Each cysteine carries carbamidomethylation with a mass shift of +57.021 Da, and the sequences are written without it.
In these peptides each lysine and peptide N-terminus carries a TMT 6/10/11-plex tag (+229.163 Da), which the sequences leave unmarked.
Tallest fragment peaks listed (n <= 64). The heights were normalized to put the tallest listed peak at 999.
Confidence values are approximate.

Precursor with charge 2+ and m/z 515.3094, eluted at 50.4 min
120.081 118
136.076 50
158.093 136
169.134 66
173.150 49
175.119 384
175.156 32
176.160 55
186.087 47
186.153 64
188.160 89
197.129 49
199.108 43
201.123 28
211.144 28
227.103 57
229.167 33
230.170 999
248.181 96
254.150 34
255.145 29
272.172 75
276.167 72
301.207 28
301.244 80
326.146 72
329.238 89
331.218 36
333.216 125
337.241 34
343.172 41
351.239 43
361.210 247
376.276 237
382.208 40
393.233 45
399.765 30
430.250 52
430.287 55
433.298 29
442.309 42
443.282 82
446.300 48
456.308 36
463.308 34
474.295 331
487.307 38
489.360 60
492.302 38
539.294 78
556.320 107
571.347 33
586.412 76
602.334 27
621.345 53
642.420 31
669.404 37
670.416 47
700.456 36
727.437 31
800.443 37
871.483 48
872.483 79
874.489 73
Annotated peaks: 175.119 y1, 556.320 y5, 669.404 y6, 361.210 b1, 474.295 b2, 571.347 b3, 670.416 b4, 727.437 b5, 158.093 y1-NH3, 343.172 y3-NH3, 539.294 y5-NH3, 333.216 a1, 446.300 a2, 642.420 a4, 254.150 int. PVG, 382.208 int. PVGQ, 230.170 tag ion
Best hit: MLPVGQR
Confidence: 99%
Mods: only the fixed ones | Calculated mass: 1028.6004 Da | Share of listed intensity explained: 51% | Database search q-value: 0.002 | Taxon: Mus musculus | Precursor neutral mass: 1028.604 Da

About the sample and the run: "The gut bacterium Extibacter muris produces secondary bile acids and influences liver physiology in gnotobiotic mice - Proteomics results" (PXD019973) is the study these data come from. Taxon: Mus musculus. Digested with trypsin. Acquisition was done on Q Exactive HF.